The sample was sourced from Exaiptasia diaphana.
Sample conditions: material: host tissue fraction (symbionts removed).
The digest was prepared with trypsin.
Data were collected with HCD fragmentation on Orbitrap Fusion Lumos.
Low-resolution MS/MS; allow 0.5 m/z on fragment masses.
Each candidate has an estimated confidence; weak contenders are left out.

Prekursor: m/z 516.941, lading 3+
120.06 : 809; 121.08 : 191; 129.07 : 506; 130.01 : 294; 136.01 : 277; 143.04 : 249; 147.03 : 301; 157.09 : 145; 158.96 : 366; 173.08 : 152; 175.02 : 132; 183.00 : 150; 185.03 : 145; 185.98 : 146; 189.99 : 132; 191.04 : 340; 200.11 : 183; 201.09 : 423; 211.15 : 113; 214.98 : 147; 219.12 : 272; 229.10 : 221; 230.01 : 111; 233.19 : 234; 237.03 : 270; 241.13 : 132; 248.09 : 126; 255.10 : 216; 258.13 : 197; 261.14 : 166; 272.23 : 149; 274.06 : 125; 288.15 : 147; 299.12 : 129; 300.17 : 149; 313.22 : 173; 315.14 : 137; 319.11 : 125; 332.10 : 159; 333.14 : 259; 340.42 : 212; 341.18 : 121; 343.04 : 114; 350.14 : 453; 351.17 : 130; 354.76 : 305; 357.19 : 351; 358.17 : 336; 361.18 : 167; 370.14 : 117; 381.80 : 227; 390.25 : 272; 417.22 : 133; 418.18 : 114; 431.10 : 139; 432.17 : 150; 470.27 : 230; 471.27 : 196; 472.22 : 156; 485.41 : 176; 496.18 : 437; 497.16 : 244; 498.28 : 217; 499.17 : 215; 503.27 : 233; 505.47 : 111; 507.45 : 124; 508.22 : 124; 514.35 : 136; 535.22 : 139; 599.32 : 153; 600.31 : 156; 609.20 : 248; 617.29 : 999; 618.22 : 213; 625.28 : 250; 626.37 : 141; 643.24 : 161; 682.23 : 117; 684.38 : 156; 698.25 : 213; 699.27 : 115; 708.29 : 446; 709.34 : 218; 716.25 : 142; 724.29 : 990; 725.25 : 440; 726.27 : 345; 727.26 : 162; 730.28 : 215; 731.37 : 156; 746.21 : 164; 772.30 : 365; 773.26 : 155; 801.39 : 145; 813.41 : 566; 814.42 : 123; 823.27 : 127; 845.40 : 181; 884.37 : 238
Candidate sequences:
  VHIFQTVDLYE[Carbamidomethyl]K | 90%
Mods: carbamidomethylation on E11
Formula: C72H109N17O21
Intensity explained: 27%
Bonds covered: 9 of 11
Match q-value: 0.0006
Neutral mass: 1547.801 Da
Fragment annotation: 120.06 -> imm F; 129.07 -> y1-H2O; 136.01 -> imm Y; 147.03 -> y1; 237.03 -> b2; 313.22 -> b5++; 315.14 -> y2-H2O; 332.10 -> b3-H2O; 333.14 -> y2; 350.14 -> b3; 351.17 -> b3 iso1; 354.76 -> b6-H2O++; 496.18 -> y3; 609.20 -> y4; 625.28 -> b5; 724.29 -> y5; 725.25 -> y5 iso1; 823.27 -> y6